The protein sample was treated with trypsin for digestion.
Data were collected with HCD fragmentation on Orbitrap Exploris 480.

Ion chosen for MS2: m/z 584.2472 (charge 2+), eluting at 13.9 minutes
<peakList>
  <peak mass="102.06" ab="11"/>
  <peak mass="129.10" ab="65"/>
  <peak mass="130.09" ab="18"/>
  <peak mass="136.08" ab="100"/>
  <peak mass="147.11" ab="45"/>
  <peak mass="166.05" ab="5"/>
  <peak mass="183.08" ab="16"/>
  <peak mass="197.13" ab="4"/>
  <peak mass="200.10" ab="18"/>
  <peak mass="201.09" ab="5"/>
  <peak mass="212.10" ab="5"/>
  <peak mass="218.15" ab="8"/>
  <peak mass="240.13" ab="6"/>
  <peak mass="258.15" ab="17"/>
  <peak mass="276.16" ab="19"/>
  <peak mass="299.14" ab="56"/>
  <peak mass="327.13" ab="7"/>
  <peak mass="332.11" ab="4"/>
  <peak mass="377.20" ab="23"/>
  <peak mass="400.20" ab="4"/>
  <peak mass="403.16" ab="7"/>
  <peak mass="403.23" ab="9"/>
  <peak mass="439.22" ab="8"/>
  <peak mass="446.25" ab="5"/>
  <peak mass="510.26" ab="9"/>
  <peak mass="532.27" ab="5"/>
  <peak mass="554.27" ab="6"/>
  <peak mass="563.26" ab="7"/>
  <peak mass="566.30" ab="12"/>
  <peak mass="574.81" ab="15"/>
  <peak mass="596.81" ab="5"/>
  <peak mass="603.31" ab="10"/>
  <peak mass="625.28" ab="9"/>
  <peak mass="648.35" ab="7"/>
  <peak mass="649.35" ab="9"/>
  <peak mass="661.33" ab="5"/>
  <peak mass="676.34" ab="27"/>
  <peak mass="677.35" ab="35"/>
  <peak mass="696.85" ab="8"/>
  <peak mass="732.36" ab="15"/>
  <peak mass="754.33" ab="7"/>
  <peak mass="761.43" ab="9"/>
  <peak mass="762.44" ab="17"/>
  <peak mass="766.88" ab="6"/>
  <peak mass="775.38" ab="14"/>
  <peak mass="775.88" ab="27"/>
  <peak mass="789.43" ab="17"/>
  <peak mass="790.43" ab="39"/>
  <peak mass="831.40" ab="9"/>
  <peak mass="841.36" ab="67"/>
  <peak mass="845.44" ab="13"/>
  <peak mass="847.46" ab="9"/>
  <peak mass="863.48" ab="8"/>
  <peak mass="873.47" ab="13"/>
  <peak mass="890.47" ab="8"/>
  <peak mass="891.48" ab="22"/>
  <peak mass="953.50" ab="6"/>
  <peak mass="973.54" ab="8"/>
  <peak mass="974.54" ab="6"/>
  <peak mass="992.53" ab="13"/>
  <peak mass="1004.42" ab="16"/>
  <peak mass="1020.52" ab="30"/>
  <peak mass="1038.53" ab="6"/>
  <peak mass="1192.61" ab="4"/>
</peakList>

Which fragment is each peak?
y1+ = 147.11; y2+ = 276.16; y3+ = 439.22; y4+ = 510.26; y5+ = 625.28; y6+ = 754.33; y7+ = 841.36; y8+ = 1004.42; b2+ = 327.13; y1-H2O+ = 129.10; y1-NH3+ = 130.09; y2-H2O+ = 258.15; a2+ = 299.14; SED internal = 332.11; imm E = 102.06; imm Y = 136.08

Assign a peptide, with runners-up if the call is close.
YYSEDAYEK
Match confidence: 0.99
Apparently also in the isolation window: AQGTAESMKIEAEGQAK/3 at m/z 583.62, with b2+ = 200.10; y2+ = 218.15; y4+ = 403.23; y5+ = 532.27; y6+ = 603.31; y7+ = 732.36; y8+ = 845.44